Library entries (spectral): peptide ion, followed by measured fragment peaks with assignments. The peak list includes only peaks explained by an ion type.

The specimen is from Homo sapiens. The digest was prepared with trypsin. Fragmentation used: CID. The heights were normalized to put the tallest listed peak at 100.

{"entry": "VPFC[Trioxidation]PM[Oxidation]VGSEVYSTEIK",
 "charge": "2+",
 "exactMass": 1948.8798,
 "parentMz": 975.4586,
 "peakList": [[72.081, 2, "imm(V)"], [84.080, 5, "imm(K-NH3)"], [120.082, 7, "imm(F)"], [129.101, 3, "y1-H2O"], [130.085, 8, "y1-NH3"], [136.076, 5, "imm(Y)"], [147.115, 5, "y1"], [242.184, 2, "y2-H2O"], [245.095, 3, "PM[Oxidation] internal"], [260.192, 16, "y2"], [344.192, 12, "b3"], [371.224, 3, "y3-H2O"], [490.286, 16, "y4"], [495.192, 33, "b4"], [577.321, 45, "y5"], [640.214, 9, "PFC[Trioxidation]PM[Oxidation] internal"], [810.355, 41, "a7"], [838.353, 71, "b7"], [895.382, 9, "b8"], [964.406, 2, "b9-H2O"], [1055.521, 10, "y9"], [1112.546, 100, "y10"], [1211.611, 18, "y11"]]}
Estimated confidence: good

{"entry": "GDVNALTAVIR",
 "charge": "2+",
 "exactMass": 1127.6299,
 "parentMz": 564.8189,
 "peakList": [[72.082, 6, "imm(V)"], [158.093, 2, "y1-NH3"], [175.122, 14, "y1"], [186.123, 2, "VN-CO internal"], [214.118, 6, "VN internal"], [254.116, 2, "b3-H2O"], [288.203, 13, "y2"], [368.164, 2, "b4-H2O"], [386.168, 7, "b4"], [387.272, 11, "y3"], [400.217, 2, "NALT internal"], [439.196, 1, "b5-H2O"], [440.178, 14, "b5-NH3"], [553.266, 8, "b6-NH3"], [559.363, 98, "y5"], [570.295, 11, "b6"], [671.338, 2, "b7"], [672.448, 100, "y6"], [743.484, 65, "y7"], [840.485, 12, "y8-NH3"], [857.521, 76, "y8"], [939.562, 2, "y9-NH3"], [956.576, 2, "y9"]]}
Estimated confidence: firm

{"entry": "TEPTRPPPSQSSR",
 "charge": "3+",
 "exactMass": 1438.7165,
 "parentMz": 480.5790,
 "peakList": [[70.064, 15, "imm(P)"], [84.044, 22, "imm(E-H2O)"], [175.120, 24, "y1"], [213.090, 13, "b2-H2O"], [231.099, 85, "b2"], [332.160, 4, "y3-NH3"], [349.181, 29, "y3"], [355.211, 100, "PTR internal"], [460.227, 4, "y4-NH3"], [477.242, 33, "y4"], [547.258, 5, "y5-NH3"], [564.282, 53, "y5"], [585.298, 13, "b5"], [643.331, 6, "y6-H2O"], [661.333, 49, "y6"], [758.385, 10, "y7"], [855.434, 62, "y8"]]}
Estimated confidence: firm